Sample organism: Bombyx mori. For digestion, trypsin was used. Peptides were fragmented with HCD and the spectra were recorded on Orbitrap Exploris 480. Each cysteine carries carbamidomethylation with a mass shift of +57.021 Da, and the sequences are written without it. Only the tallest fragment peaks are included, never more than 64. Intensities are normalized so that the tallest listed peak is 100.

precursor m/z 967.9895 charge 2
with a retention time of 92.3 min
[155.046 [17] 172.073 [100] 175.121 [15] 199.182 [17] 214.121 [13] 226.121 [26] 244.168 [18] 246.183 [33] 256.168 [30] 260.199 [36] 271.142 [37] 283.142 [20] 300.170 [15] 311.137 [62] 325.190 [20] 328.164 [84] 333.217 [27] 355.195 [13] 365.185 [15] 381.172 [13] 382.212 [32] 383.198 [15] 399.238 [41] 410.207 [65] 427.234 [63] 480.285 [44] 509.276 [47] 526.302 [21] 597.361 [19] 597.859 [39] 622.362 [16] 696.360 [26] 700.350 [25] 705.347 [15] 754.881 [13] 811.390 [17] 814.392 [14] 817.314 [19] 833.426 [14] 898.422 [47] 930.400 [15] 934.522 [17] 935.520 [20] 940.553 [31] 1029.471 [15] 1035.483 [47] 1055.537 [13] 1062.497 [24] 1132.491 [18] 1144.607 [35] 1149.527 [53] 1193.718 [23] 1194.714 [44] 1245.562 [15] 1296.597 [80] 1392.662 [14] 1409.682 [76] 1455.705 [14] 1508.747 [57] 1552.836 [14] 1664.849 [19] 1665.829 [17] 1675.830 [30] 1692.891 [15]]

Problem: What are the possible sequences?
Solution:
#1 GNVGVVLFNHSDTDFSVK | almost certain

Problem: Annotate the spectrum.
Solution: 172.073 -> b2 | 328.164 -> b4 | 1296.597 -> y11 | 1409.682 -> y12 | 410.207 -> b5-NH3 | 427.234 -> b5 | 311.137 -> b4-NH3 | 1508.747 -> y13 | 1149.527 -> y10 | 898.422 -> y8 | 509.276 -> b6-NH3 | 1035.483 -> y9 | 480.285 -> y4 | 399.238 -> a5 | 271.142 -> b3 | 246.183 -> y2 | 256.168 -> internal-VGV | 333.217 -> y3 | 696.360 -> y6 | 526.302 -> b6 | 1664.849 -> y15 | 1132.491 -> y10-NH3 | 155.046 -> b2-NH3 | 811.390 -> y7 | 622.362 -> b7-NH3 | 705.347 -> y12++ | 300.170 -> a4 | 1455.705 -> b14 | 1392.662 -> y12-NH3 | 214.121 -> internal-NV | 754.881 -> y13++

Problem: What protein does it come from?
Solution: Deoxyuridine 5'-triphosphate nucleotidohydrolase (101741979, A0A8R2ALK9), residues 90 to 107.

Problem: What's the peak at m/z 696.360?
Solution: You are looking at y6 at m/z 696.360, which corresponds to the last 6 residues (TDFSVK), charge 1+.